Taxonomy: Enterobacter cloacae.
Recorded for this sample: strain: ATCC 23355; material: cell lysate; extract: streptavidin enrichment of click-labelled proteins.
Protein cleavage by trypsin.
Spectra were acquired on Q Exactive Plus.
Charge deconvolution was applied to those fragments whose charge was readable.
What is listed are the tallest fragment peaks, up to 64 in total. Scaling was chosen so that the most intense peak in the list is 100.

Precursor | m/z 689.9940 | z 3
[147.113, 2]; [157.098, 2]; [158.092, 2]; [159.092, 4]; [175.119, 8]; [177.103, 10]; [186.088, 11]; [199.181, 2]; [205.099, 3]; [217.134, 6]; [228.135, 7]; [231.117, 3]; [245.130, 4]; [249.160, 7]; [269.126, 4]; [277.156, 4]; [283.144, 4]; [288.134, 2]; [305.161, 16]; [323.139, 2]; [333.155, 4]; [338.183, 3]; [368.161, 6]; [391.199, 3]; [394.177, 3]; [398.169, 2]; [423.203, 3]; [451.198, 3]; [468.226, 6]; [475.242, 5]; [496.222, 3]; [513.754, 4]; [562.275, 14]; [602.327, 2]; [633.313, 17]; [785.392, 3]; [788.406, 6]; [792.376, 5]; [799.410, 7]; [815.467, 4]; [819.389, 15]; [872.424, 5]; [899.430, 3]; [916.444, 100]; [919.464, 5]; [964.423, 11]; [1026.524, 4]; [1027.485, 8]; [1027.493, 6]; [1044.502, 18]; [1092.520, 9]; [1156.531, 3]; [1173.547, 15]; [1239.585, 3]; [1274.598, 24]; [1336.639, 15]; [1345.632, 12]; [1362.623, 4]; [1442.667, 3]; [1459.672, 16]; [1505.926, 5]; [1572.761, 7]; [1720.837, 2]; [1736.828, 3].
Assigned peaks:
- 175.119: y1
- 338.183: y2
- 475.242: y3
- 562.275: y4
- 633.313: y5
- 819.389: y6
- 916.444: y7
- 1044.502: y8
- 1173.547: y9
- 1274.598: y10
- 1345.632: y11
- 1459.672: y12
- 1572.761: y13
- 186.088: b3
- 333.155: b4
- 496.222: b5
- 1027.485: y8-NH3
- 513.754: y8-H2O++
- 158.092: a3
- 305.161: a4
- 468.226: a5
- 177.103: internal GF-CO
- 205.099: internal GF
- 228.135: internal LN
- 249.160: internal YL-CO
- 277.156: internal YL
- 368.161: internal GFY
- 391.199: internal YLN
- 159.092: immonium W
Candidate sequences:
  GAGFYLNATEQPWASHYR (almost certain, 99%)
Modified residues: none; Chemical formula: C95H130N26O27; Monoisotopic mass: 2066.9599 Da; Mass error: +0.1 ppm; Share of listed intensity explained: 70%; Bonds covered: 15 of 17; Measured neutral mass: 2066.960 Da; Residues whose order the peaks leave open: G1-G3